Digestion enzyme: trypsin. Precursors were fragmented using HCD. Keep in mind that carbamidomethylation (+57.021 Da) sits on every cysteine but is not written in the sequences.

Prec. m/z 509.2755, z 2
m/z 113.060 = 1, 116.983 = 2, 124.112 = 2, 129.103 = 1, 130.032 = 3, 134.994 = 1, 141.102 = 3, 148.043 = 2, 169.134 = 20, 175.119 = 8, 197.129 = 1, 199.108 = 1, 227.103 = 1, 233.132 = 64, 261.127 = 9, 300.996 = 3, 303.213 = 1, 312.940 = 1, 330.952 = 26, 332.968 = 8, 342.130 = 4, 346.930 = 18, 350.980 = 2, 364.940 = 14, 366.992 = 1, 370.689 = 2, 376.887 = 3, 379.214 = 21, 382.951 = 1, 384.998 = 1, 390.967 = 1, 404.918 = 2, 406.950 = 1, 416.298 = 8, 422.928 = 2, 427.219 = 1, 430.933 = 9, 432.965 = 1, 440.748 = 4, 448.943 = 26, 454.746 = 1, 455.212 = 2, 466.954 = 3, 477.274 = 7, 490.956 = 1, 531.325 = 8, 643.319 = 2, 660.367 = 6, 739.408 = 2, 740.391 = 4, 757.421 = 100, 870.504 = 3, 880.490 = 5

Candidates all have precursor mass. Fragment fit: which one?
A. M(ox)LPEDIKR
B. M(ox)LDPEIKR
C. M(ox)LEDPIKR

Option A. Matched ions (b and y): 9 for A, 7 for B and 7 for C.

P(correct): 0.99
Peak labels: 757.42 (y6) | 233.13 (a2) | 379.21 (y6^2) | 261.13 (b2) | 416.30 (y3) | 531.33 (y4) | 175.12 (y1) | 477.27 (precursor-CH4SO^2) | 660.37 (y5) | 342.13 (PED internal) | 740.39 (y6-NH3) | 870.50 (y7) | 739.41 (y6-H2O) | 455.21 (LPED internal) | 303.21 (y2) | 227.10 (PE internal) | 199.11 (PE-CO internal) | 197.13 (b2-CH4SO)